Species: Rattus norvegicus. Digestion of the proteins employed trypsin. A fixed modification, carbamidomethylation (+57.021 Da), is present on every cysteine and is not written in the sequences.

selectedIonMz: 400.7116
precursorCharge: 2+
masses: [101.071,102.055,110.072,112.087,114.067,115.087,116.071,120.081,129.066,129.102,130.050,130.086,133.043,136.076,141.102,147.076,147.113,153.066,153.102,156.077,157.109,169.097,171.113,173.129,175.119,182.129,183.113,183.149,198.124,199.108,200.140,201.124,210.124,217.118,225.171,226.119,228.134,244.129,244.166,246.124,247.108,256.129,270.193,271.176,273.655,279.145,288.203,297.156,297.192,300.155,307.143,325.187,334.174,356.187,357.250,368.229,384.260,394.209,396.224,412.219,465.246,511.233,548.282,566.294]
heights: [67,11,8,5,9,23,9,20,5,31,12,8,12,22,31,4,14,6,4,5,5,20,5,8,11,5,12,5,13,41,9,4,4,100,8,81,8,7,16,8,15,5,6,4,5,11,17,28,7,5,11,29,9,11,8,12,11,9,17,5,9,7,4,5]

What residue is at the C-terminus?
Threonine, written T.

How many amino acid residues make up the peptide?
8 residues in total.

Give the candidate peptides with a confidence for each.
APQVSTPT (confidence 0.95)

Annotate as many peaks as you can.
101.071 (Imm-Q) | 102.055 (y1-18) | 141.102 (a2) | 169.097 (b2) | 199.108 (y2-18) | 217.118 (y2) | 279.145 (b3-18) | 297.156 (b3) | 300.155 (y3-18) | 325.187 (PQV internal) | 368.229 (a4) | 396.224 (b4) | 412.219 (PQVS internal) | 465.246 (b5-18) | 566.294 (b6-18)

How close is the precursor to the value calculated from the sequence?
The computed m/z is 400.7111; the error is therefore +1.3 ppm.